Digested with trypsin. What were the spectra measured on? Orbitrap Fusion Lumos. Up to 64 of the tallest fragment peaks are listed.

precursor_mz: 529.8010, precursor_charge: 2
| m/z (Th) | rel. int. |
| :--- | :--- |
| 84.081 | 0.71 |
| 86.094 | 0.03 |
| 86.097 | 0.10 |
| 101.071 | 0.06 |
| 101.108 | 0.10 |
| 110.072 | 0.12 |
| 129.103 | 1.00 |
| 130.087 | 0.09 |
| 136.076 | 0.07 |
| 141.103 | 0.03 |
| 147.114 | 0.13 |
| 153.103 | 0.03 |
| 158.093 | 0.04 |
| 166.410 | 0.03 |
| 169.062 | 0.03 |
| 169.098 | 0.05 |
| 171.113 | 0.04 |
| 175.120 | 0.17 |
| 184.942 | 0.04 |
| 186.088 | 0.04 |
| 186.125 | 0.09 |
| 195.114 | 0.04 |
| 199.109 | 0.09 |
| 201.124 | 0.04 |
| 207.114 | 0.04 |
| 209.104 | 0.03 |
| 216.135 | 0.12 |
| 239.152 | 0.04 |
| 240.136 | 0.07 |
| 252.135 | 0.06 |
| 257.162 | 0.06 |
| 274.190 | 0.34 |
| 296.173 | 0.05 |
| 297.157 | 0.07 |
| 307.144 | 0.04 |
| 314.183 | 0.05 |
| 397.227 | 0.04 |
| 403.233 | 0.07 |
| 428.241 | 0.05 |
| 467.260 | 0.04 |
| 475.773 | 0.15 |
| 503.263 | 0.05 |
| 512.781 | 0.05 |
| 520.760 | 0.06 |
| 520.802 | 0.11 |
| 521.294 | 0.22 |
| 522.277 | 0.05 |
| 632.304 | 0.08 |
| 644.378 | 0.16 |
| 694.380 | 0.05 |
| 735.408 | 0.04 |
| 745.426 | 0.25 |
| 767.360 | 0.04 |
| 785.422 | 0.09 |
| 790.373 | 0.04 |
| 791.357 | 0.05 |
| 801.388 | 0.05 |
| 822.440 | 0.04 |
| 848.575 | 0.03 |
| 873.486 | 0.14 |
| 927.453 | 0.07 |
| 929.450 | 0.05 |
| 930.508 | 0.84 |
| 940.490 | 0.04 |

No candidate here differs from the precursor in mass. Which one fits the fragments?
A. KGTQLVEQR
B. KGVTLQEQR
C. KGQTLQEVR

Answer: C, KGQTLQEVR. Matches (b and y ions) = 5 for A, 4 for B and 10 for C.

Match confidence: confident
Peak identities: 84.081 -> K-NH3 immonium, 86.097 -> L/I immonium, 101.071 -> Q immonium, 101.108 -> a1, 158.093 -> y1-NH3, 169.098 -> b2-NH3, 175.120 -> y1, 186.088 -> internal-GQ, 186.125 -> b2, 257.162 -> y2-NH3, 274.190 -> y2, 296.173 -> b3-H2O, 297.157 -> b3-NH3, 314.183 -> b3, 403.233 -> y3, 428.241 -> y7-H2O^2, 520.802 -> prec-H2O^2, 521.294 -> prec-NH3^2, 644.378 -> y5, 745.426 -> y6, 785.422 -> b7, 873.486 -> y7, 930.508 -> y8